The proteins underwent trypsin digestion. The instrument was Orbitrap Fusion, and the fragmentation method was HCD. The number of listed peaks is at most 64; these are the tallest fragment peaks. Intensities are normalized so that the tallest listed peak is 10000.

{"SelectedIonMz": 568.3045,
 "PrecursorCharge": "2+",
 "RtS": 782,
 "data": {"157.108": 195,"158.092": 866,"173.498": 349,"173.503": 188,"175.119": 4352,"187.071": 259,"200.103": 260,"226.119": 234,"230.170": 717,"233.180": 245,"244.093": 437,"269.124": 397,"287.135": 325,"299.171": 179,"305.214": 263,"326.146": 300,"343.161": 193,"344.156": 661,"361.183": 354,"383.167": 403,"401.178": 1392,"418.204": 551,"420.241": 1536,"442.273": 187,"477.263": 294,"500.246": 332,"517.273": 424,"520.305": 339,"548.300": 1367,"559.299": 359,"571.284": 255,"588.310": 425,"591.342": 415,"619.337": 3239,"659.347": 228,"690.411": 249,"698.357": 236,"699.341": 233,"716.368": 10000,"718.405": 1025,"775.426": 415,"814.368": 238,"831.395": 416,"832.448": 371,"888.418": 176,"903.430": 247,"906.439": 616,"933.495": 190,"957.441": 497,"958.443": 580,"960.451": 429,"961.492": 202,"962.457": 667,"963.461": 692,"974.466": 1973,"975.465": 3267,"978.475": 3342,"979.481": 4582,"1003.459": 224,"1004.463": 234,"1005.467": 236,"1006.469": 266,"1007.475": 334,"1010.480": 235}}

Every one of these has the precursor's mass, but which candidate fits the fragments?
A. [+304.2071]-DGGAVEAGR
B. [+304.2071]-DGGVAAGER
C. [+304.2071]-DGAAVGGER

Best fit: C
Number of matched b and y ions: 6 for A, 9 for B and 15 for C.

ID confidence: confident
Interpreted peaks: 175.119 = y1; 361.183 = y3; 418.204 = y4; 517.273 = y5; 588.310 = y6; 659.347 = y7; 716.368 = y8; 420.241 = b1; 477.263 = b2; 548.300 = b3; 619.337 = b4; 718.405 = b5; 775.426 = b6; 832.448 = b7; 961.492 = b8; 157.108 = y1-H2O; 158.092 = y1-NH3; 287.135 = y2-NH3; 344.156 = y3-NH3; 401.178 = y4-NH3; 500.246 = y5-NH3; 571.284 = y6-NH3; 698.357 = y8-H2O; 699.341 = y8-NH3; 520.305 = a3; 591.342 = a4; 690.411 = a5; 933.495 = a8; 559.299 = precursor-H2O^2; 187.071 = internal GE; 200.103 = internal GAA; 244.093 = internal GGE; 299.171 = internal GAAV; 343.161 = internal VGGE; 305.214 = cleaved tag